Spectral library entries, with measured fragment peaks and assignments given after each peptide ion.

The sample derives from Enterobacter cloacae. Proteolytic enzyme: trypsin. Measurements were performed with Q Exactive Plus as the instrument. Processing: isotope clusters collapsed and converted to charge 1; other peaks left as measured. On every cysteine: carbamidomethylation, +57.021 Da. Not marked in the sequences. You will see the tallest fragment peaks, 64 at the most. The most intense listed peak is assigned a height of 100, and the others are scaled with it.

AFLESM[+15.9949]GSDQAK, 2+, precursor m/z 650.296
101.072; I=22 <Q immonium>
102.056; I=10 <E immonium>
110.072; I=14
120.081; I=41 <F immonium>
129.103; I=15 <y1-H2O+>
136.076; I=14
142.123; I=16
147.114; I=13 <y1+>
158.093; I=8
175.120; I=100
186.124; I=14
187.145; I=43
191.119; I=58 <a2+>
197.129; I=34
203.104; I=11
214.120; I=41
215.140; I=38
219.113; I=70 <b2+>
223.109; I=35
225.044; I=11
231.098; I=20
239.098; I=12
243.135; I=15
251.105; I=14
313.188; I=41
321.156; I=32
322.190; I=21
326.173; I=18
332.199; I=13 <b3+>
335.152; I=8
341.020; I=8
355.070; I=20
359.029; I=79
420.228; I=28
429.089; I=22
436.236; I=16
461.239; I=9 <b4+>
532.243; I=8 <y10-H2O++>
550.275; I=31
587.294; I=36
605.294; I=31 <y6+>
633.338; I=74
697.310; I=29
752.328; I=20 <b7+>
761.373; I=22
775.362; I=31 <y8-CH4SO+>
825.365; I=28
839.358; I=48 <b8+>
890.414; I=14
891.417; I=15
904.404; I=23 <y9-CH4SO+>
935.395; I=29
954.404; I=18 <b9+>
955.407; I=26
968.404; I=31 <y9+>
1017.482; I=13 <y10-CH4SO+>
1019.460; I=44
1048.486; I=11
1081.480; I=26 <y10+>
1083.463; I=16
1084.453; I=30
1195.602; I=22
1212.626; I=9
1237.608; I=12
ID confidence: 99%